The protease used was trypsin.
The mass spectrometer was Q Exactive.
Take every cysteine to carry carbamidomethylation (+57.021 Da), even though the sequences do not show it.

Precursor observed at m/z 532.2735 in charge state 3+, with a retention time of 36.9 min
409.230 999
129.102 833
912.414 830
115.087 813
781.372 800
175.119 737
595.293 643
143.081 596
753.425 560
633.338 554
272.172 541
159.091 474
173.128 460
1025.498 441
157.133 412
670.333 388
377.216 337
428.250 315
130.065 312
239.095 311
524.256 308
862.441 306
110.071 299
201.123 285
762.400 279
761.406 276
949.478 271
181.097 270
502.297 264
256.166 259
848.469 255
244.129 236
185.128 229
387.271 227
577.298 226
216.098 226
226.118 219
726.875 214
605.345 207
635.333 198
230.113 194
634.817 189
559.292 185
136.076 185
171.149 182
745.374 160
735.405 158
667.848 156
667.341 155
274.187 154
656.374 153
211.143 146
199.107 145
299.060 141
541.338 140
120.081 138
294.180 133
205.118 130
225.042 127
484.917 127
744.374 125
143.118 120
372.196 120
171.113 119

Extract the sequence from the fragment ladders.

A neutral mass of 1593.799 Da follows from the precursor at m/z 532.2735 with charge 3+.

Take water plus a proton (19.018) as the start and read the y series from the C-terminus:
y1 175.119: +156.101 = R
y2 272.172: +97.053 = P
y3 409.230: +137.058 = H
y4 524.256: +115.026 = D
y5 595.293: +71.037 = A
y6 781.372: +186.079 = W
y7 912.414: +131.042 = M
y8 1025.498: +113.084 = L/I
How far from the last y ion to MH+? 569.31 = a gap, left open

b series read N-terminus first; origin at a proton (1.007):
b2 143.081: +142.074 = possibly A + A
b3 256.166: +113.085 = L/I

The complement of y 1025.498 lies 314.15 from b 256.166: a gap that may be Q + W (this step gives no order)

The steps fix <142.074>L<314.15>LMWADHPR, where a mass stands for residues that they leave open. Read L as L or I.

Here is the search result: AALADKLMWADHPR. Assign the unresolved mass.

142.074 = AA (calculated 142.074)
314.15 = ADK (calculated 314.159)
Whole peptide: calculated 1593.809 Da, measured 1593.799.

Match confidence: good, 90%
Ion assignments: Imm-H (110.071); a2 (115.087); b2 (143.081); int AL-CO (157.133); Imm-W (159.091); y1 (175.119); int AL (185.128); y3++ (205.118); int DK (244.129); b3 (256.166); y2 (272.172); y3 (409.230); int LADK (428.250); y12+++ (484.917); y4 (524.256); y9++ (577.298); y5 (595.293); y10++ (634.817); y11++ (670.333); y12++ (726.875); y13++ (762.400); y6 (781.372); y7 (912.414); y8 (1025.498)